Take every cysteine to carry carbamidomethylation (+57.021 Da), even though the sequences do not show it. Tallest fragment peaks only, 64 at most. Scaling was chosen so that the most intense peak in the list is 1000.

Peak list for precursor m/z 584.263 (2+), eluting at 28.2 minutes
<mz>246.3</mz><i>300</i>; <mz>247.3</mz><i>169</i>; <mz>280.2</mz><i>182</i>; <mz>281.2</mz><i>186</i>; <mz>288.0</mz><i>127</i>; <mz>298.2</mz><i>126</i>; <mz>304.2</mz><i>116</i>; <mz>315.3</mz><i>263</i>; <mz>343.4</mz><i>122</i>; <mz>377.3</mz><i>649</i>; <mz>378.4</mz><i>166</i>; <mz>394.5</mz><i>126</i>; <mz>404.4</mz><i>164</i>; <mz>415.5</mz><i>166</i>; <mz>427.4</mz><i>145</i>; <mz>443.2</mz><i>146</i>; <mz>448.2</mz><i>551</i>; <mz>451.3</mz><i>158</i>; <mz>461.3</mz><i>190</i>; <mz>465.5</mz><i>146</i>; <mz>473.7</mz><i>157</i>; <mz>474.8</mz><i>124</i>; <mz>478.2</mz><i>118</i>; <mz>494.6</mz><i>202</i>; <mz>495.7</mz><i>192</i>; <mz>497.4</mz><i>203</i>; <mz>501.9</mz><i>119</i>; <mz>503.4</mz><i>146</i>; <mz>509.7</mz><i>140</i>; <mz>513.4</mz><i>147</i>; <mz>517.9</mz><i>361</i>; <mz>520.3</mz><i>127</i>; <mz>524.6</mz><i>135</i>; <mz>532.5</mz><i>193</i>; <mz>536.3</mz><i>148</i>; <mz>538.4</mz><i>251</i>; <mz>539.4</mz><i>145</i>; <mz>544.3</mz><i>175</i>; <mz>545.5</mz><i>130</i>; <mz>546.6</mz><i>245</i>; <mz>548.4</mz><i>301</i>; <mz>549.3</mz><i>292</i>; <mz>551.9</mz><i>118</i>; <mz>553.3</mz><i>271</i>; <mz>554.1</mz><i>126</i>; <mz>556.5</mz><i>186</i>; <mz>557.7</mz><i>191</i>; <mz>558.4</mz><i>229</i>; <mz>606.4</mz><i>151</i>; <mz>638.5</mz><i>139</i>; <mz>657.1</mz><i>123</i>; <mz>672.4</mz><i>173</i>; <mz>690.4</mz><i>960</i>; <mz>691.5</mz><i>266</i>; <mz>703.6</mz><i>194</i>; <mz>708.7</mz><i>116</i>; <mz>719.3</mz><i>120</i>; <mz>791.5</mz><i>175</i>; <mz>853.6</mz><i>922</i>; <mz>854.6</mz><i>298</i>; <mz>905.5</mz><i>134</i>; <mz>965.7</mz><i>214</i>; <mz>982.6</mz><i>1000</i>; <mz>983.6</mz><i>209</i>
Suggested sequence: GQEYQNAMAR (prob. 99%)
Modified residues: none
Elemental formula: C47H74N16O17S
Cleavages seen: 7 of 9
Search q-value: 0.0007
Protein match: Protein timeless (tim, P49021)
Residues: 314-323
Neutral mass: 1166.511 Da
Assignments:
<mz>246.3</mz><i>300</i> (y2); <mz>247.3</mz><i>169</i> (unassigned); <mz>280.2</mz><i>182</i> (unassigned); <mz>281.2</mz><i>186</i> (unassigned); <mz>288.0</mz><i>127</i> (unassigned); <mz>298.2</mz><i>126</i> (b3-NH3); <mz>304.2</mz><i>116</i> (unassigned); <mz>315.3</mz><i>263</i> (b3); <mz>343.4</mz><i>122</i> (unassigned); <mz>377.3</mz><i>649</i> (y3); <mz>378.4</mz><i>166</i> (y3 M+1); <mz>394.5</mz><i>126</i> (unassigned); <mz>404.4</mz><i>164</i> (unassigned); <mz>415.5</mz><i>166</i> (unassigned); <mz>427.4</mz><i>145</i> (unassigned); <mz>443.2</mz><i>146</i> (unassigned); <mz>448.2</mz><i>551</i> (y4); <mz>451.3</mz><i>158</i> (unassigned); <mz>461.3</mz><i>190</i> (b4-NH3); <mz>465.5</mz><i>146</i> (unassigned); <mz>473.7</mz><i>157</i> (unassigned); <mz>474.8</mz><i>124</i> (unassigned); <mz>478.2</mz><i>118</i> (b4); <mz>494.6</mz><i>202</i> (unassigned); <mz>495.7</mz><i>192</i> (unassigned); <mz>497.4</mz><i>203</i> (unassigned); <mz>501.9</mz><i>119</i> (unassigned); <mz>503.4</mz><i>146</i> (unassigned); <mz>509.7</mz><i>140</i> (unassigned); <mz>513.4</mz><i>147</i> (unassigned); <mz>517.9</mz><i>361</i> (unassigned); <mz>520.3</mz><i>127</i> (unassigned); <mz>524.6</mz><i>135</i> (unassigned); <mz>532.5</mz><i>193</i> (unassigned); <mz>536.3</mz><i>148</i> (unassigned); <mz>538.4</mz><i>251</i> (unassigned); <mz>539.4</mz><i>145</i> (unassigned); <mz>544.3</mz><i>175</i> (unassigned); <mz>545.5</mz><i>130</i> (unassigned); <mz>546.6</mz><i>245</i> (unassigned); <mz>548.4</mz><i>301</i> (unassigned); <mz>549.3</mz><i>292</i> (unassigned); <mz>551.9</mz><i>118</i> (unassigned); <mz>553.3</mz><i>271</i> (unassigned); <mz>554.1</mz><i>126</i> (unassigned); <mz>556.5</mz><i>186</i> (unassigned); <mz>557.7</mz><i>191</i> (unassigned); <mz>558.4</mz><i>229</i> (unassigned); <mz>606.4</mz><i>151</i> (b5); <mz>638.5</mz><i>139</i> (unassigned); <mz>657.1</mz><i>123</i> (unassigned); <mz>672.4</mz><i>173</i> (unassigned); <mz>690.4</mz><i>960</i> (y6); <mz>691.5</mz><i>266</i> (y6 M+1); <mz>703.6</mz><i>194</i> (unassigned); <mz>708.7</mz><i>116</i> (unassigned); <mz>719.3</mz><i>120</i> (unassigned); <mz>791.5</mz><i>175</i> (b7); <mz>853.6</mz><i>922</i> (y7); <mz>854.6</mz><i>298</i> (y7 M+1); <mz>905.5</mz><i>134</i> (b8-NH3); <mz>965.7</mz><i>214</i> (unassigned); <mz>982.6</mz><i>1000</i> (y8); <mz>983.6</mz><i>209</i> (y8 M+1)

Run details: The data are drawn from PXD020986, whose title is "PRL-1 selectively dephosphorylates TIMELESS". The analysed material came from Drosophila melanogaster. The sample: strain: S2; material: cells, immunoprecipitated gel band. Peptides were produced with trypsin as the protease. The instrument was LTQ Orbitrap Elite, and the fragmentation method was CID. Low-resolution MS/MS; allow 0.5 m/z on fragment masses.